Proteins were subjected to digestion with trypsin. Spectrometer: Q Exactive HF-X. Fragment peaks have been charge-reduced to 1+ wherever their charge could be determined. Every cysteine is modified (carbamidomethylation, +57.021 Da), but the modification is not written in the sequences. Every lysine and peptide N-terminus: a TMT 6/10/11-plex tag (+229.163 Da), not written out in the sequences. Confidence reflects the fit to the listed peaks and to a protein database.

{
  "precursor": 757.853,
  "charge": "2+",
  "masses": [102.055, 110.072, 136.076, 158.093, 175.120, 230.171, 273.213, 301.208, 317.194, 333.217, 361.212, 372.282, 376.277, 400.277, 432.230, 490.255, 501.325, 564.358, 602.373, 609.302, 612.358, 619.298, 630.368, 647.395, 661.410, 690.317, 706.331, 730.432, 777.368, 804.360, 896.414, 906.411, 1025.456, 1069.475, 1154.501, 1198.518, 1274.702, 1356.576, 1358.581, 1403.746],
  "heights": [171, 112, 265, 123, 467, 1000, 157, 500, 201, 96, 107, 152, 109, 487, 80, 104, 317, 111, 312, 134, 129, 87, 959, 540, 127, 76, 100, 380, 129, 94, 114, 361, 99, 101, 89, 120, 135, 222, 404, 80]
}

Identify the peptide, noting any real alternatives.
1) MEESAEYEAAR, 0.99

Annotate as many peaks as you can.
imm E 102.055
imm Y 136.076
y1-NH3 158.093
y1 175.120
cleaved tag 230.171
y3 317.194
a1 333.217
b1 361.212
b2 490.255
y5 609.302
b3 619.298
b4 706.331
b5 777.368
y8 896.414
b6 906.411
y9 1025.456
b7 1069.475
y10 1154.501
b8 1198.518

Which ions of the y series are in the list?
y1, y3, y5, y8, y9 and y10.

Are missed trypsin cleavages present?
No missed cleavages.